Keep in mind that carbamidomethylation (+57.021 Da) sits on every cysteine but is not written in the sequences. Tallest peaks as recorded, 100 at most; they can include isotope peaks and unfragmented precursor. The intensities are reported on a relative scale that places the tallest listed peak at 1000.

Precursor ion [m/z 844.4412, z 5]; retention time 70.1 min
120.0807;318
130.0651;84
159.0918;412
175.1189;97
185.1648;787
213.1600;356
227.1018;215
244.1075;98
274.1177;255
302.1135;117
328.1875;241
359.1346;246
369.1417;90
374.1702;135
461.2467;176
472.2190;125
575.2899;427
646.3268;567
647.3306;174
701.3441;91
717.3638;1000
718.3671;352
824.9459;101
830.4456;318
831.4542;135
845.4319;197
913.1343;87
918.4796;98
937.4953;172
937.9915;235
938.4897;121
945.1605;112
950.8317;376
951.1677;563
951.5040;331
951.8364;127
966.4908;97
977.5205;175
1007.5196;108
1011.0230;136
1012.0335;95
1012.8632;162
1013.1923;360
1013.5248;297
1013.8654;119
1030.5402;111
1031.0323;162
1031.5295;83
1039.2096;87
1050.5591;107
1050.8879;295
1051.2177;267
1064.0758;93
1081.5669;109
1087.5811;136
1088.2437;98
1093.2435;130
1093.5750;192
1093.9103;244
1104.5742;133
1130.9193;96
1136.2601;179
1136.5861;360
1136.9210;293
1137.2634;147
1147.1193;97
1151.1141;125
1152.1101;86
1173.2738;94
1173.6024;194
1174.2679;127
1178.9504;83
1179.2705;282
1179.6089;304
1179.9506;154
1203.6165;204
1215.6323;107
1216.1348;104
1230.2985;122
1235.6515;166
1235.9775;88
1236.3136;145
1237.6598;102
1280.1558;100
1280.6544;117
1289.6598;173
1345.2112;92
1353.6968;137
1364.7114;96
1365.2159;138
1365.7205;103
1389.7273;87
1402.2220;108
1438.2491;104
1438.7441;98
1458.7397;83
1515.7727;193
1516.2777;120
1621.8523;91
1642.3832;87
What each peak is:
- 120.0807: Imm-F
- 159.0918: Imm-W
- 175.1189: y1+
- 185.1648: a2+
- 213.1600: b2+
- 227.1018: internal PE
- 244.1075: internal WG
- 274.1177: internal DW-CO
- 302.1135: internal DW
- 328.1875: b3+
- 359.1346: internal DWG
- 374.1702: internal PEF
- 461.2467: y4+
- 472.2190: internal LDWG
- 575.2899: y5+
- 646.3268: y6+
- 647.3306: y6+ isotope
- 717.3638: y7+
- 718.3671: y7+ isotope
- 830.4456: y8+
- 831.4542: y8+ isotope
- 918.4796: y24+++
- 950.8317: y25+++
- 951.1677: y25+++ isotope
- 951.5040: y25+++ 2nd isotope
- 951.8364: y25+++ 3rd isotope
- 977.5205: y9+
- 1012.8632: y26+++
- 1013.1923: y26+++ isotope
- 1013.5248: y26+++ 2nd isotope
- 1013.8654: y26+++ 3rd isotope
- 1050.5591: y27+++
- 1050.8879: y27+++ isotope
- 1051.2177: y27+++ 2nd isotope
- 1093.2435: y28+++
- 1093.5750: y28+++ isotope
- 1093.9103: y28+++ 2nd isotope
- 1136.2601: y29+++
- 1136.5861: y29+++ isotope
- 1136.9210: y29+++ 2nd isotope
- 1137.2634: y29+++ 3rd isotope
- 1178.9504: y30+++
- 1203.6165: y11+
- 1235.6515: y32+++
- 1235.9775: y32+++ isotope
- 1236.3136: y32+++ 2nd isotope
Likeliest peptide: VLDWGLQEQLWPHMEALRPRPSVYIPEFIAANQSAR
Assignment confidence: very high, 99%
Mods: none | Molecular formula: C193H293N53O52S | Precursor error: +1.5 ppm | Explained intensity: 64% | Organism: Homo sapiens | Order taken from the database: V1-L2, G5-L6, H13-I25, P26-E27, Q33-A35

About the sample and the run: The biological material was derived from Homo sapiens. Sample details: clinical group: histologically normal; time: fetal; material: ovary; extract: basic reversed-phase peptide fractionation; method: basic reversed-phase fractionation, LTQ Orbitrap Elite; fraction: 03. The protein sample was treated with trypsin for digestion. Precursors were fragmented using HCD.